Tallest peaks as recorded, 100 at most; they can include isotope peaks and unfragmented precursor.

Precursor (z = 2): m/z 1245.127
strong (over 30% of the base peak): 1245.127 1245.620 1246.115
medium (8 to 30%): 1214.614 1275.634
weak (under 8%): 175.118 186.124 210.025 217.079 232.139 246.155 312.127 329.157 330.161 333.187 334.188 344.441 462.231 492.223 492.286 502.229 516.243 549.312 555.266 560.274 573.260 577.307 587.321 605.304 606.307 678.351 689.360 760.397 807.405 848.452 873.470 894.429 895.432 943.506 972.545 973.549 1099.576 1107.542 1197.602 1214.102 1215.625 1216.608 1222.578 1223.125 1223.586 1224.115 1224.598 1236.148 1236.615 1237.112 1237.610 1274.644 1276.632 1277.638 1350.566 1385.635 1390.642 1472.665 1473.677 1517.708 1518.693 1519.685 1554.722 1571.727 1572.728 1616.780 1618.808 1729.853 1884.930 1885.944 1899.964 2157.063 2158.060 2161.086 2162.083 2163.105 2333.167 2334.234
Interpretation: RGDYIPGLQVDGMDVLAVQEGTR, probability 99%
Formula: C106H173N31O36S
Theoretical neutral mass: 2488.2380 Da
Share of listed intensity explained: 92%
Bond coverage: 15 of 22
Observed mass: 2488.239 Da
Residues whose order the peaks leave open: G2-D3, P6-V10, G12-D14
Assigned peaks:
y1 175.118
y3 333.187
y4 462.231
y6 689.360
y7 760.397
y8 873.470
y9 972.545
y12 1275.634
y13 1390.642
y18 1884.930
y20 2161.086
y22 2333.167
b3 329.157
b4 492.223
b5 605.304
b10 1099.576
b11 1214.614
b14 1517.708
b15 1616.780
b16 1729.853
b18 1899.964
b20 2157.063
b21^2+ 1107.542
y5-17 573.260
b3-17 312.127
b11-17 1197.602
b13-17 1385.635
a5 577.307
prec-17^2+ 1236.615
prec^2+ 1245.127
b3 13C 330.161
y3 13C 334.188
b5 13C 606.307
y9 13C 973.549
b11 13C 1215.625
prec-17^2+ 13C 1237.112
prec-17^2+ 13C2 1237.610
prec^2+ 13C 1245.620
prec^2+ 13C2 1246.115
y12 13C 1276.632
y12 13C2 1277.638
y18 13C 1885.944
b20 13C 2158.060
y20 13C 2162.083

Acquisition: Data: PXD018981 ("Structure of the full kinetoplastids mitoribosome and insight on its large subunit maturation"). Organisms in this study: Leishmania tarentolae and Trypanosoma cruzi cruzi. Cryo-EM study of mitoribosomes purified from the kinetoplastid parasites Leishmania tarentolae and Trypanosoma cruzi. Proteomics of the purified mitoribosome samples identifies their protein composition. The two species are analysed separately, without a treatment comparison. The sample was digested using trypsin. MS instrument: Q Exactive.